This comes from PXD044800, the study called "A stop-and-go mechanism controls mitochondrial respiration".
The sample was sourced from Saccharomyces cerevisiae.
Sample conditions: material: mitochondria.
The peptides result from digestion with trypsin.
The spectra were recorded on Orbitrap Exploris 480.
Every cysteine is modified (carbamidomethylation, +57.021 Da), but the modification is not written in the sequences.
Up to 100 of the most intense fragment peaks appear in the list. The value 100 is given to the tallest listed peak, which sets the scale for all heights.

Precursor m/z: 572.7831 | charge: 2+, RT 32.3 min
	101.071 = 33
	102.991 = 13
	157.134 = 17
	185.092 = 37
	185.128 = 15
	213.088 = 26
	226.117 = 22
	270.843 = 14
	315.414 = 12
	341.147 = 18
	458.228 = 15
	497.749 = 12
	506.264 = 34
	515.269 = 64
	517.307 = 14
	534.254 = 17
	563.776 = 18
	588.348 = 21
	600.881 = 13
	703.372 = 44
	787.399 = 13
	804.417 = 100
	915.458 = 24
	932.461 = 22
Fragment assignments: 804.417 = y7, 515.269 = y9^2+, 703.372 = y6, 185.092 = a2, 506.264 = y9-H2O^2+, 101.071 = Imm-Q, 213.088 = b2, 915.458 = y8-NH3, 226.117 = int PQ, 588.348 = y5, 563.776 = p-H2O^2+, 341.147 = b3, 458.228 = y8-NH3^2+, 517.307 = y4, 787.399 = y7-NH3
Sequence: DPQTDADRVK
Reliability: 0.99
Alternatives: none
Cleavages seen: 6 of 9
Protein match: Cytochrome b-c1 complex subunit Rieske, mitochondrial (RIP1, P08067)
Position in protein: 139-148